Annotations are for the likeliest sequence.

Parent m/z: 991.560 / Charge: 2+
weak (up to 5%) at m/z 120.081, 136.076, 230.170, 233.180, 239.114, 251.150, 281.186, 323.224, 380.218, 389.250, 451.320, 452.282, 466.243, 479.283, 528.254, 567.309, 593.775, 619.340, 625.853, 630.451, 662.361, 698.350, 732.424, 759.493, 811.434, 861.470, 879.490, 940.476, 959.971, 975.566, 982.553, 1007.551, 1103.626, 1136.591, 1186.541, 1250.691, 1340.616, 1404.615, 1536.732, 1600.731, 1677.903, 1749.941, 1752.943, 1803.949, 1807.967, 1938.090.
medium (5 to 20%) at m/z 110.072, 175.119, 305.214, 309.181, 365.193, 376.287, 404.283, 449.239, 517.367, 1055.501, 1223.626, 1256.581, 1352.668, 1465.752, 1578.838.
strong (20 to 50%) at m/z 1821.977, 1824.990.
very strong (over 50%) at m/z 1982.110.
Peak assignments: 1982.110 (precursor); 1578.838 (y13); 404.283 (b1); 1223.626 (y10); 1352.668 (y11); 517.367 (b2); 1465.752 (y12); 305.214 (tag ion); 376.287 (a1); 175.119 (y1); 759.493 (b4); 1007.551 (y8); 630.451 (b3); 389.250 (y3); 120.081 (imm F); 1103.626 (b7); 975.566 (b6); 619.340 (y5); 982.553 (precursor-H2O²⁺); 879.490 (y7); 1250.691 (b8); 1136.591 (y9); 732.424 (y6)
Putative IDs:
1) (+304.21)-VLLESEQFLTELTR	0.99
Elemental formula: C83[13C]7H149N19[15N]2O28
Monoisotopic mass: 1981.1056 Da
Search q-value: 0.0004
Taxon: Python bivittatus
Observed mass: 1981.105 Da
Residues whose order the peaks leave open: T10-E11, L12-T13

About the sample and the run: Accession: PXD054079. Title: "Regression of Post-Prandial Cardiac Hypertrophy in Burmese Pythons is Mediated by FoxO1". Biological source: Python bivittatus. Recorded for this sample: material: heart ventricle tissue; mixed: pooled feeding timepoints (TMT multiplex). enzyme=trypsin. These spectra were measured on Q Exactive HF-X. Charge deconvolution was applied to those fragments whose charge was readable.